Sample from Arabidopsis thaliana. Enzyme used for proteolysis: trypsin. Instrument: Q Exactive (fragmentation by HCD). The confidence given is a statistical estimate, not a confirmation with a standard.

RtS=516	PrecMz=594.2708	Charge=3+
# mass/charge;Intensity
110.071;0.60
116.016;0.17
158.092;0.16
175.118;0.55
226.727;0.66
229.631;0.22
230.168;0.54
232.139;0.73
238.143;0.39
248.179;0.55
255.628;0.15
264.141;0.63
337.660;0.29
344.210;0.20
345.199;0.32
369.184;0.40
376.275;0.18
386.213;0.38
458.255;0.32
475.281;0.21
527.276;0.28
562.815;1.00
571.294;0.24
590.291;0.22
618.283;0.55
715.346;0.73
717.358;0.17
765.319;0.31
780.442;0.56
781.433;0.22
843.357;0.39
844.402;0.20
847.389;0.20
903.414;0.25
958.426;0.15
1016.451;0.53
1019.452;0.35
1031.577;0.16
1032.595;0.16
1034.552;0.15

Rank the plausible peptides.
- [TMT6plex]-NNC[Carbamidomethyl]M[Oxidation]LGMGSGQPNR [very strong, 98%]

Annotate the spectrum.
y7 at 715.346; y1 at 175.118; b3 at 618.283; intact tag at 230.168; y3-NH3 at 369.184; y3 at 386.213; b2 at 458.255; b4 at 765.319; y9 at 903.414; y5 at 571.294; a3 at 590.291; b1 at 344.210; y1-NH3 at 158.092

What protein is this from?
(thale cress) hypothetical protein (AT9943_LOCUS8524, A0A7G2EHA6), residues 505 to 518; it is shared, with other genes numbering 3.

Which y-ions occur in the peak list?
y1, y3, y5, y7 and y9.